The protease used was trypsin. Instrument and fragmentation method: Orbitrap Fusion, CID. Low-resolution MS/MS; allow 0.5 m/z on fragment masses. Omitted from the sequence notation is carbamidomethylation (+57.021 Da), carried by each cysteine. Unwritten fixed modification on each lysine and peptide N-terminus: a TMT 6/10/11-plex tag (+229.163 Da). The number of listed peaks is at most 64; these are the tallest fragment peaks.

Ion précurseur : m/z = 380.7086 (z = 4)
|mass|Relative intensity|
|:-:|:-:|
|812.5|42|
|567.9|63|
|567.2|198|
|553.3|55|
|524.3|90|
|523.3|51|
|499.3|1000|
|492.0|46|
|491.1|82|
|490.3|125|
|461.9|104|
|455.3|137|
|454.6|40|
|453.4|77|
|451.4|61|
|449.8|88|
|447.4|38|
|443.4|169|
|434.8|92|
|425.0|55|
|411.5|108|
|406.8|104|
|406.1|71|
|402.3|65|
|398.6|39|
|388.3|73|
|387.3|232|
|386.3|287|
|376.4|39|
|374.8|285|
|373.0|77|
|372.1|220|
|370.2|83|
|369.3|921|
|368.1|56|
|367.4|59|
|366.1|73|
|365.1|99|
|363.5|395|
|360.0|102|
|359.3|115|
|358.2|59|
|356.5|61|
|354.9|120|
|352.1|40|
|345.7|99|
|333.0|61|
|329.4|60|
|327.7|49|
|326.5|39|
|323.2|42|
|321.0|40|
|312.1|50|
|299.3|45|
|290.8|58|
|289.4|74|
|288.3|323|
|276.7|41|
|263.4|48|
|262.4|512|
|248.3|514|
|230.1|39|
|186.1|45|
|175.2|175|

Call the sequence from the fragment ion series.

For precursor m/z 380.7086 and charge 4+: neutral mass 1518.805 Da.

Here is the y series, read from the C-terminus and starting from water plus a proton (19.018):
y1 175.2: +156.2 = R
y2 288.3: +113.1 = L/I
y3 387.3: +99.0 = V
y4 524.3: +137.0 = H
y6 812.5: +288.2 = a gap that fits C(+57.02) + Q (order open)
Last y ion to whole peptide (MH+): 707.3 = an open gap

Stepping through the b ions from the N-terminus, beginning from a proton (1.007):
b1 329.4: +328.4 = V with the terminal +229.16
b2 386.3: +56.9 = G
b3 523.3: +137.0 = H

Given the precursor mass, the b ion at 523.3 and the y ion at 812.5 break bonds that are 185.0 apart: a gap that fits A + N, or G + Q (order open)

Reading, N- to C-terminus: VGH[185.0][288.2]HVLR (unresolved stretches are given as masses). Each L may be isoleucine.

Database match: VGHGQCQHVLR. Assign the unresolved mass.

185.0 Da is GQ, whose residues add up to 185.080.
288.2 Da is C[Carbamidomethyl]Q, whose residues add up to 288.089.
The whole peptide comes to 1518.804 Da, against 1518.805 measured.

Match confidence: 99%
Explained peaks: y1 = 175.2 | y2 = 288.3 | y3 = 387.3 | y4 = 524.3 | y6 = 812.5 | y6²⁺ = 406.8 | b1 = 329.4 | b2 = 386.3 | b3 = 523.3 | b3²⁺ = 262.4 | b5²⁺ = 354.9 | b6²⁺ = 434.8 | b8²⁺ = 567.2 | y3-H2O = 369.3 | b5-H2O²⁺ = 345.7 | y3 iso1 = 388.3